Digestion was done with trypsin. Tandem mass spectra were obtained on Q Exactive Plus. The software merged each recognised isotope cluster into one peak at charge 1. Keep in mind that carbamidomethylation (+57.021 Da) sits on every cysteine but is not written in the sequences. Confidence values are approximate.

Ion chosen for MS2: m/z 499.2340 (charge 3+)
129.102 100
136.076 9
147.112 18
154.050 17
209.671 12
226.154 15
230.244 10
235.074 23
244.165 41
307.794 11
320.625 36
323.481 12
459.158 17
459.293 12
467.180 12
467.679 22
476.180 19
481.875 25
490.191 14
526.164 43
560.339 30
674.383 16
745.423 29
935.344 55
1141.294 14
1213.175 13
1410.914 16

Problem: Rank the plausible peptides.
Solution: SM[Oxidation]M[Oxidation]SGPQANTSKPK, 99%

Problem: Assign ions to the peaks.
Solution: 129.102 y1-H2O, 147.112 y1, 226.154 y2-H2O, 235.074 b2, 244.165 y2, 459.293 y4, 526.164 b5, 560.339 y5, 674.383 y6, 745.423 y7

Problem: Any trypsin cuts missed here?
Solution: No, none.

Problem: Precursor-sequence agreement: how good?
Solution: The calculated value is m/z 499.2342, and the resulting error is -0.3 ppm.

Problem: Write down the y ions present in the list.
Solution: y1, y2, y4, y5, y6 and y7.

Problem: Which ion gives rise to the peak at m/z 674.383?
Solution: m/z 674.383, ion y6, the last 6 residues (NTSKPK), charge 1+.